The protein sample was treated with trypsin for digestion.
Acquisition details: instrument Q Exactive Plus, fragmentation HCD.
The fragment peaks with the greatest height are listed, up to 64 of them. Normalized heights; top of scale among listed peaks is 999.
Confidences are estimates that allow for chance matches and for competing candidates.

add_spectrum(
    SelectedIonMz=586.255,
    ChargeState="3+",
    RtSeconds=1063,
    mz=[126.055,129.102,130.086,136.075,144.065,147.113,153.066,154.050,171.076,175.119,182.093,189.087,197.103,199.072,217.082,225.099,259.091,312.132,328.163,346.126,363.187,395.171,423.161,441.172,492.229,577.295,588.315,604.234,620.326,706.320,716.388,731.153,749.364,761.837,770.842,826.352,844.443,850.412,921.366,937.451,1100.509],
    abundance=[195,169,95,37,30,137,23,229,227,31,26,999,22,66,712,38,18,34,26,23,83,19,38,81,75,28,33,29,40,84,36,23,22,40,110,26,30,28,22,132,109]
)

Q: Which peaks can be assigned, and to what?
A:
147.113,y(1) +K
363.187,y(3) +SE
492.229,y(4) +E
620.326,y(5) +K
749.364,y(6) +E
850.412,y(7) +T
937.451,y(8) +S
1100.509,y(9) +Y
706.320,y(12)(2+) +SSH
770.842,y(13)(2+) +E
217.082,b(2) +SE
346.126,b(3) +E
129.102,y(1)-H2O
130.086,y(1)-NH3
761.837,y(13)-H2O(2+)
826.352,y(14)-H2O(2+)
199.072,b(2)-H2O
189.087,a(2)
197.103,int(SH-CO)
225.099,int(SH)
259.091,int(EE)
312.132,int(SSH)
441.172,int(ESSH)
136.075,Y immonium

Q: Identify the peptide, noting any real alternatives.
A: SEESSHYSTEKESEK
Confidence: confident, 99%

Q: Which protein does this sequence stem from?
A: Double-stranded RNA-specific adenosine deaminase (ADAR, P55265), residues 581 to 595.

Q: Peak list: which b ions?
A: b2 and b3.

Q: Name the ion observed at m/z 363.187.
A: The m/z 363.187 peak is y(3), meaning the last 3 residues (SEK), charge 1+.

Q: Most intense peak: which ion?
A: The peak at m/z 189.087 is a(2): the first 2 residues (SE), charge 1+, minus CO.